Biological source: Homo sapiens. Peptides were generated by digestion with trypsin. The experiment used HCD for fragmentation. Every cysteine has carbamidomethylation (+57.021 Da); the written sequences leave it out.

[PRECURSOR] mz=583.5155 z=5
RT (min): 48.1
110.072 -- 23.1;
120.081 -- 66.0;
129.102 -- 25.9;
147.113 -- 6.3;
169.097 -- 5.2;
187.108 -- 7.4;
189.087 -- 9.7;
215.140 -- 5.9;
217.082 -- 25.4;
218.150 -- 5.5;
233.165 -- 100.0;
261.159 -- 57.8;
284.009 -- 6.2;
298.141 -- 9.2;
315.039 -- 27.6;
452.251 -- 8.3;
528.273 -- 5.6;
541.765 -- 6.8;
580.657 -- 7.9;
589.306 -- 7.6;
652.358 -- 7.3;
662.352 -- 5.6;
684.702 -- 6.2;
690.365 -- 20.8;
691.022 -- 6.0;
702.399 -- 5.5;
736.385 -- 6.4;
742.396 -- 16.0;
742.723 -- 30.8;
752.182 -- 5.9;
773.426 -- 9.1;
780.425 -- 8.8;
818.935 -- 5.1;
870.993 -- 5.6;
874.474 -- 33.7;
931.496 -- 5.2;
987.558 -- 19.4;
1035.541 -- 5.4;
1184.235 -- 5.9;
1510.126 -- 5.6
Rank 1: FLVSELGVDVDVRATSTHLTALHYAAK
Estimated confidence: 90%
Calculated mass: 2912.5396 Da | Precursor error: +0.5 ppm | Matched intensity: 74% | Cleavages seen: 12 of 26 | From protein: Ankyrin repeat domain-containing protein 16 (ANKRD16, Q6P6B7) | Taxon: Homo sapiens | Order taken from the database: F1-L2, V3-L6, G7-V8, D9-D11, V12-H18, Y24-A25
Peak labels:
110.072 -- 23.1 [Imm-H];
120.081 -- 66.0 [Imm-F];
129.102 -- 25.9 [y1-H2O];
147.113 -- 6.3 [y1];
169.097 -- 5.2 [internal VS-H2O];
187.108 -- 7.4 [internal VS];
189.087 -- 9.7 [internal TS];
215.140 -- 5.9 [internal LT];
217.082 -- 25.4 [internal SE];
218.150 -- 5.5 [y2];
233.165 -- 100.0 [a2];
261.159 -- 57.8 [b2];
284.009 -- 6.2 [n/a];
298.141 -- 9.2 [n/a];
315.039 -- 27.6 [n/a];
452.251 -- 8.3 [y4];
528.273 -- 5.6 [n/a];
541.765 -- 6.8 [n/a];
580.657 -- 7.9 [y16³⁺];
589.306 -- 7.6 [y5];
652.358 -- 7.3 [n/a];
662.352 -- 5.6 [n/a];
684.702 -- 6.2 [n/a];
690.365 -- 20.8 [y19³⁺];
691.022 -- 6.0 [n/a];
702.399 -- 5.5 [y6];
736.385 -- 6.4 [n/a];
742.396 -- 16.0 [y21³⁺];
742.723 -- 30.8 [n/a];
752.182 -- 5.9 [n/a];
773.426 -- 9.1 [y7];
780.425 -- 8.8 [n/a];
818.935 -- 5.1 [n/a];
870.993 -- 5.6 [n/a];
874.474 -- 33.7 [y8];
931.496 -- 5.2 [n/a];
987.558 -- 19.4 [y9];
1035.541 -- 5.4 [n/a];
1184.235 -- 5.9 [n/a];
1510.126 -- 5.6 [n/a]